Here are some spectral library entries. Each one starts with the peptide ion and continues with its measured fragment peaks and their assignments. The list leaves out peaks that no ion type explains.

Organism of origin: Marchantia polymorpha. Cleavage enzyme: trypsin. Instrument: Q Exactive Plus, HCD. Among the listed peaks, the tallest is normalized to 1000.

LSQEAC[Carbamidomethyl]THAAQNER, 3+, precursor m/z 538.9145
<peaks>
751.32/1000 [y13^2]
699.30/858 [y12-NH3^2]
579.26/857 [y10^2]
688.34/736 [y6]
643.78/691 [y11^2]
173.13/641 [a2]
617.30/614 [y5]
698.80/432 [y12-H2O^2]
825.39/422 [y7]
175.12/395 [y1]
101.07/383 [Imm-Q]
201.12/373 [b2]
543.74/370 [y9^2]
634.77/342 [y11-H2O^2]
926.44/312 [y8]
413.20/300 [y7^2]
216.10/279 [int SQ]
742.82/230 [y13-H2O^2 iso1]
546.26/230 [y4]
463.72/190 [y8^2]
742.31/184 [y13-H2O^2]
707.81/184 [y12^2]
1086.47/181 [y9]
1157.51/170 [y10]
110.07/166 [Imm-H]
102.06/151 [Imm-E]
418.20/123 [y3]
345.14/105 [int SQE]
133.04/100 [Imm-C(cam)]
329.14/91 [int QEA]
311.17/78 [b3-H2O]
258.11/68 [int QE]
</peaks>
Est. probability: 99%